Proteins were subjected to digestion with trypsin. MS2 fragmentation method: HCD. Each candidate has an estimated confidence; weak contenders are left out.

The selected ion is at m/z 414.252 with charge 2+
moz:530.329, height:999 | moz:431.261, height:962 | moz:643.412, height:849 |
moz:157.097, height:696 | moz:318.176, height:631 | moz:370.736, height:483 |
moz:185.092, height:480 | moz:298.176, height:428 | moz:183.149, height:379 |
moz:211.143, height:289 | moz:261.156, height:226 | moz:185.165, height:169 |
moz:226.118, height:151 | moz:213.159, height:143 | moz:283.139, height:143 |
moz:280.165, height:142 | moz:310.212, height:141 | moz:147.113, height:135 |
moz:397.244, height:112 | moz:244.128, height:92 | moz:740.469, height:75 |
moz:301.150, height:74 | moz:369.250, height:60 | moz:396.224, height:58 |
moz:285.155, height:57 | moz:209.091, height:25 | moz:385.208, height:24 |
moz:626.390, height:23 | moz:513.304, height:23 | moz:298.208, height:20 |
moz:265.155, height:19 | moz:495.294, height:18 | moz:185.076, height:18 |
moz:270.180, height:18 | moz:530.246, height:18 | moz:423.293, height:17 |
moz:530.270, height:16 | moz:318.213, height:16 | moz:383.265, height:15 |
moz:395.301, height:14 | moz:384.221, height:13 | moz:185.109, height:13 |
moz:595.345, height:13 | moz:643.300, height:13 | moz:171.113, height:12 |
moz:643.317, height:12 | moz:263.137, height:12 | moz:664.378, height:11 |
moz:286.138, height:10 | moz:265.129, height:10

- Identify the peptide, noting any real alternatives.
  SPLVLGNK
Probability correct: 99%
Runners-up: none in contention

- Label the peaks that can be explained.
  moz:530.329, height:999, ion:y_5 | moz:431.261, height:962, ion:y_4 | moz:643.412, height:849, ion:y_6 |
moz:157.097, height:696, ion:a_2 | moz:318.176, height:631, ion:y_3 | moz:370.736, height:483, ion:y_7++ |
moz:185.092, height:480, ion:b_2 | moz:298.176, height:428, ion:b_3 | moz:183.149, height:379, ion:int PL-CO |
moz:211.143, height:289, ion:int PL | moz:261.156, height:226, ion:y_2 | moz:185.165, height:169, ion:int LV-CO |
moz:226.118, height:151, ion:n/a | moz:213.159, height:143, ion:int LV | moz:283.139, height:143, ion:n/a |
moz:280.165, height:142, ion:b_3-H2O | moz:310.212, height:141, ion:int PLV | moz:147.113, height:135, ion:y_1 |
moz:397.244, height:112, ion:b_4 | moz:244.128, height:92, ion:y_2-NH3 | moz:740.469, height:75, ion:y_7 |
moz:301.150, height:74, ion:y_3-NH3 | moz:369.250, height:60, ion:a_4 | moz:396.224, height:58, ion:n/a |
moz:285.155, height:57, ion:int LGN | moz:209.091, height:25, ion:n/a | moz:385.208, height:24, ion:n/a |
moz:626.390, height:23, ion:y_6-NH3 | moz:513.304, height:23, ion:y_5-NH3 | moz:298.208, height:20, ion:n/a |
moz:265.155, height:19, ion:n/a | moz:495.294, height:18, ion:n/a | moz:185.076, height:18, ion:n/a |
moz:270.180, height:18, ion:a_3 | moz:530.246, height:18, ion:n/a | moz:423.293, height:17, ion:int PLVL |
moz:530.270, height:16, ion:n/a | moz:318.213, height:16, ion:n/a | moz:383.265, height:15, ion:int LVLG |
moz:395.301, height:14, ion:n/a | moz:384.221, height:13, ion:int VLGN | moz:185.109, height:13, ion:n/a |
moz:595.345, height:13, ion:n/a | moz:643.300, height:13, ion:n/a | moz:171.113, height:12, ion:int LG |
moz:643.317, height:12, ion:n/a | moz:263.137, height:12, ion:n/a | moz:664.378, height:11, ion:n/a |
moz:286.138, height:10, ion:n/a | moz:265.129, height:10, ion:n/a

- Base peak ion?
  Assignment for m/z 530.329: y_5, i.e. the last 5 residues (VLGNK), charge 1+.